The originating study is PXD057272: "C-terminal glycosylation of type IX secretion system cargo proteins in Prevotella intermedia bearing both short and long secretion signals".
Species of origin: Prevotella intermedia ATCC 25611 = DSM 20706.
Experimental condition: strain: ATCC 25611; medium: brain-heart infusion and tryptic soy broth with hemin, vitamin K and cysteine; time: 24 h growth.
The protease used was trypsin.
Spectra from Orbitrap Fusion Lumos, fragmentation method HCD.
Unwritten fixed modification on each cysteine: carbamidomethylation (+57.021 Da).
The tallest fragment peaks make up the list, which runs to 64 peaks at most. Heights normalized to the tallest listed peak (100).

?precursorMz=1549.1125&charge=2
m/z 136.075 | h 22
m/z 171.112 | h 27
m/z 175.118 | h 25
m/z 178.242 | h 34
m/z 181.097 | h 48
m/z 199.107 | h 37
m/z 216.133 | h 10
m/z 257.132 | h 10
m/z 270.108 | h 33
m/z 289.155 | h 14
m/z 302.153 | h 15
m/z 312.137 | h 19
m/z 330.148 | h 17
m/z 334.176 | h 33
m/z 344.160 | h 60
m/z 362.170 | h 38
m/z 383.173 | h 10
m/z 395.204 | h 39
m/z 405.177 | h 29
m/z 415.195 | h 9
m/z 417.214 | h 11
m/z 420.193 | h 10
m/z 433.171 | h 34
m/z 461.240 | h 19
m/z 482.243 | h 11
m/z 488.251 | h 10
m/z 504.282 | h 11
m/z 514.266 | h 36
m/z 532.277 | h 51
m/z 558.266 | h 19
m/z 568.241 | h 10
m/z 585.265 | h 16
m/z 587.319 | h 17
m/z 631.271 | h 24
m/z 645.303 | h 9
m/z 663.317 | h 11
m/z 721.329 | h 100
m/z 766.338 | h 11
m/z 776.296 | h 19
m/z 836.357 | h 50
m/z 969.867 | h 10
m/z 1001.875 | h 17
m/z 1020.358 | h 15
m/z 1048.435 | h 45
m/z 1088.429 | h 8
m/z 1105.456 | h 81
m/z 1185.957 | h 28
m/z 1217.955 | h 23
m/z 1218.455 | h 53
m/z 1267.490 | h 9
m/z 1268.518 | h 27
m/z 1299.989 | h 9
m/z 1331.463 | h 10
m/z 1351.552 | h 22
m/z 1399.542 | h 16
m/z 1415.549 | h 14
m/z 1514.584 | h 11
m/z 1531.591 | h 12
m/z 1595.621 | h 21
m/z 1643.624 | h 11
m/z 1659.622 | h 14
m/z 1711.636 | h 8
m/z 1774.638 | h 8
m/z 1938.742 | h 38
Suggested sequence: VAMPTYPGDYPMDEDM(+15.99)YGPDDYYGYR - weak or VAMPTYPGDYPM(+15.99)DEDMYGPDDYYGYR - weak
Fragment ions under the best match: 721.329 is y5 | 1105.456 is y9 | 344.160 is internal PTY-H2O | 1218.455 is y20++ iso1 | 836.357 is y6 | 1048.435 is y8 | 395.204 is y3 | 362.170 is internal PTY | 1938.742 is y16-CH4SO | 433.171 is internal YPGD | 270.108 is internal PGD | 1185.957 is y20-CH4SO++ | 171.112 is b2 | 1268.518 is y10 | 175.118 is y1 | 631.271 is internal PTYPGD | 1217.955 is y20++ | 136.075 is Y immonium | 1351.552 is y11-CH4SO | 1595.621 is y13-CH4SO | 558.266 is y4 | 312.137 is internal MPT-H2O | 1001.875 is y16++ | 330.148 is internal MPT | 302.153 is b3 | 1659.622 is y13 | 1415.549 is y11 | 663.317 is b6 | 482.243 is b5-H2O | 645.303 is b6-H2O | 1088.429 is y9-NH3 | 1774.638 is y14